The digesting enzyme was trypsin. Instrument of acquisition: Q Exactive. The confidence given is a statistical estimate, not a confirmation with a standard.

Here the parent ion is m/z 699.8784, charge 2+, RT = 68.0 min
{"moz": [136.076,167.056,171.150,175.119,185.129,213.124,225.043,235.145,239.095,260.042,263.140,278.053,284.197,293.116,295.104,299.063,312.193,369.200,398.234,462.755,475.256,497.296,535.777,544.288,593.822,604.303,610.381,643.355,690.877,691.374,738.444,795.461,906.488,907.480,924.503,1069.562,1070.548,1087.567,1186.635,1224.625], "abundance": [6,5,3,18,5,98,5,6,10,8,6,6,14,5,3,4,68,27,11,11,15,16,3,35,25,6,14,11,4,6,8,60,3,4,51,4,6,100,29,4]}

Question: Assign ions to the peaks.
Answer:
b2: 213.12
b3: 312.19
y7: 795.46
y8: 924.50
y10: 1186.64
y3: 369.20
y10^2: 593.82
y1: 175.12
y4: 497.30
b4: 475.26
a3: 284.20
y5: 610.38
y8^2: 462.76
y7^2: 398.23
y11^2: 643.36
y6: 738.44
b10-NH3: 1070.55
immonium Y: 136.08
internal VY-CO: 235.15
internal VY: 263.14
b5: 604.30
parent-H2O^2 M+1: 691.37
internal YE: 293.12
a2: 185.13
b10-H2O: 1069.56
y8-NH3: 907.48
parent-H2O^2: 690.88
y8-H2O: 906.49
b10-NH3^2: 535.78

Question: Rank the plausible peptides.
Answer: {"[Acetyl]-AVVYEGQLKGHR": 0.99}

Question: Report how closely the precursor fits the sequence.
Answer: The error is +0.5 ppm, given a calculated m/z of 699.8781.

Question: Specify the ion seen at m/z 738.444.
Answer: The ion at m/z 738.444 is y6, corresponding to the last 6 residues (QLKGHR), charge 1+.